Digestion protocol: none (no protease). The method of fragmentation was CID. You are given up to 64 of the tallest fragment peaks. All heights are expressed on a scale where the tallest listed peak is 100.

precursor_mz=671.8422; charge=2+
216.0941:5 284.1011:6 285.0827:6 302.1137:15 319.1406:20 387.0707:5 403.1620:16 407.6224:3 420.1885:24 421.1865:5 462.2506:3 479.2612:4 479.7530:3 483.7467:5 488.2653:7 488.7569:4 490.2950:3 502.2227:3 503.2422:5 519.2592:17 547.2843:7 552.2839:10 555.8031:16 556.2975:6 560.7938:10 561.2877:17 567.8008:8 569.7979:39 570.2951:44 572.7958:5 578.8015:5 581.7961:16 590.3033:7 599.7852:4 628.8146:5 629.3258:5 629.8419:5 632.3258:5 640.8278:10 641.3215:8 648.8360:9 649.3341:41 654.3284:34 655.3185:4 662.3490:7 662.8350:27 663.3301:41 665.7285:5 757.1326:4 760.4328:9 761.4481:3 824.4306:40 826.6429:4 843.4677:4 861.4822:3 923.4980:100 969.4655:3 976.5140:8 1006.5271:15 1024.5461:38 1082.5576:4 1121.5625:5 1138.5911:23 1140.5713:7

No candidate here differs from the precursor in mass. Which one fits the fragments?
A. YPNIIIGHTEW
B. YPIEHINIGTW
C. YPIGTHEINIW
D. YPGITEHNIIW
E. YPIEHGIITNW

Answer: E

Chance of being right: 99%
Peak labels:
923.4980	b(8)
570.2951	b(10)++ M+1
663.3301	precursor-NH3++
569.7979	b(10)++
1024.5461	b(9)
662.8350	precursor-H2O++
420.1885	y(3)
1138.5911	b(10)
319.1406	y(2)
561.2877	b(10)-NH3++
403.1620	y(3)-NH3
581.7961	y(10)-NH3++
302.1137	y(2)-NH3
1006.5271	b(9)-H2O
560.7938	b(10)-H2O++
590.3033	y(10)++
1121.5625	b(10)-NH3
629.3258	y(5)-NH3
503.2422	b(4)
1082.5576	y(9)
969.4655	y(8)
462.2506	b(8)++